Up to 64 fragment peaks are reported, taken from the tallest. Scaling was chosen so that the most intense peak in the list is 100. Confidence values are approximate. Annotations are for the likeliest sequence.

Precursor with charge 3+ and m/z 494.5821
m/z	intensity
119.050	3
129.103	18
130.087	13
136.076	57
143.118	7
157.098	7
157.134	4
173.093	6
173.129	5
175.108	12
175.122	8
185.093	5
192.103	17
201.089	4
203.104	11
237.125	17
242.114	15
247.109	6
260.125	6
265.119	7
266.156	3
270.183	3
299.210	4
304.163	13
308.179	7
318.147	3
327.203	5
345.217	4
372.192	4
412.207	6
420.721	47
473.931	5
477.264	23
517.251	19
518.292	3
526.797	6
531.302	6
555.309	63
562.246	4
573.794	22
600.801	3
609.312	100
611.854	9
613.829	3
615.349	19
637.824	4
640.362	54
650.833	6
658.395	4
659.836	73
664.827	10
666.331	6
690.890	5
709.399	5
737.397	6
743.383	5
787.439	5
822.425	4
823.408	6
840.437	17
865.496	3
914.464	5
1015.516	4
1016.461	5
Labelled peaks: y10(2+) (609.312) | y11(2+) (659.836) | Y immonium (136.076) | y9(2+) (573.794) | y8(2+) (517.251) | a2 (237.125) | y2 (304.163) | y1 (175.122) | b2 (265.119) | b2-H2O (247.109) | int TA (173.093) | y11-H2O(2+) (650.833) | y8-NH3 (1016.461) | y4 (562.246) | b3-H2O (318.147) | y10-NH3(2+) (600.801)
Peptide: YTALSLRDEEER [99%]
Elemental formula: C62H100N18O24 | Theoretical neutral mass: 1480.7158 Da | Precursor mass error: +5.9 ppm | Protein: Uncharacterized protein (DVU_2459, Q728Z3) | Protein positions: 36-47 | Taxon: Nitratidesulfovibrio vulgaris | Order not fixed by the main ion series: S5-D8
Probably mixed in: TTGIGVLPPDEARR (3+, m/z 494.61): b2 (203.104) | b3 (260.125) | y4 (531.302) | y6 (743.383) | y7 (840.437)

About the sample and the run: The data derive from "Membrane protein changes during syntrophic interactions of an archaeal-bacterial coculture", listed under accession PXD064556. Species in the dataset: Nitratidesulfovibrio vulgaris str. Hildenborough and Methanococcus maripaludis S2. The sample: material: whole cells; medium: CCMA medium, anaerobic, 37 °C; time: stationary phase. Digestion of the proteins employed trypsin. The instrument was Orbitrap Exploris 480, and the fragmentation method was HCD.